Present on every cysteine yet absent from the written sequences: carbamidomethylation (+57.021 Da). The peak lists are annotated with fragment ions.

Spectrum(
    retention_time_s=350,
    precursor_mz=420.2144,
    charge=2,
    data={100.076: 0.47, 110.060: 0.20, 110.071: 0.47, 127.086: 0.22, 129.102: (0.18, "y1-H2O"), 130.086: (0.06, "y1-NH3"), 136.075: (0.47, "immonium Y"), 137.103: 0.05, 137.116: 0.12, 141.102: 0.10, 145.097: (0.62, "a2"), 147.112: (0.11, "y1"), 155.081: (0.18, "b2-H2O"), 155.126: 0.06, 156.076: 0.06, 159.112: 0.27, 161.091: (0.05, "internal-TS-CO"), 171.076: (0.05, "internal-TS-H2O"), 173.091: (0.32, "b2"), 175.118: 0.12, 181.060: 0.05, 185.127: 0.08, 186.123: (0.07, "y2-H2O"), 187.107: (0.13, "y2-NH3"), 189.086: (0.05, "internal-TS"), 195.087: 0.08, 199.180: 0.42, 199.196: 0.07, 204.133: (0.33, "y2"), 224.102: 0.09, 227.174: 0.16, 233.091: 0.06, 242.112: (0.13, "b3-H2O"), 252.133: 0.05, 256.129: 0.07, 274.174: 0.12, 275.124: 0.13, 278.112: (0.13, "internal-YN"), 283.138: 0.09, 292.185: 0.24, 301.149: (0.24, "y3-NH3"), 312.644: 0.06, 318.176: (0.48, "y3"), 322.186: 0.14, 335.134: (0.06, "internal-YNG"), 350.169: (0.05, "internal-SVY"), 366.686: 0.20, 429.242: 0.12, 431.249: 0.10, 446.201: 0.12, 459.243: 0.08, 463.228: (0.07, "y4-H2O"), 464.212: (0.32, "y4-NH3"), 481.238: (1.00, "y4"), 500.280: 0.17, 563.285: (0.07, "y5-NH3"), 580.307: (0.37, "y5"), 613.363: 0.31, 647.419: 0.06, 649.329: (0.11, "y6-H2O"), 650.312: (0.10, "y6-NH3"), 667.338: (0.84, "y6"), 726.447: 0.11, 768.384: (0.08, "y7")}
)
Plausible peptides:
1. ATSVYNGK - 99%
Chemical formula: C36H58N10O13 | Calculated monoisotopic mass: 838.4185 Da | Intensity explained: 56% | Bonds covered: 7 of 7 | Source protein: BTB/POZ domain-containing protein KCTD9 (KCTD9, Q7L273) | Measured neutral mass: 838.414 Da

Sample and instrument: The sample was sourced from Homo sapiens. Recorded for this sample: strain: HEK293; material: cells; extract: total proteome; method: SILAC labelling; fraction: 13. Proteins were proteolysed with trypsin. Fragmentation was carried out by HCD.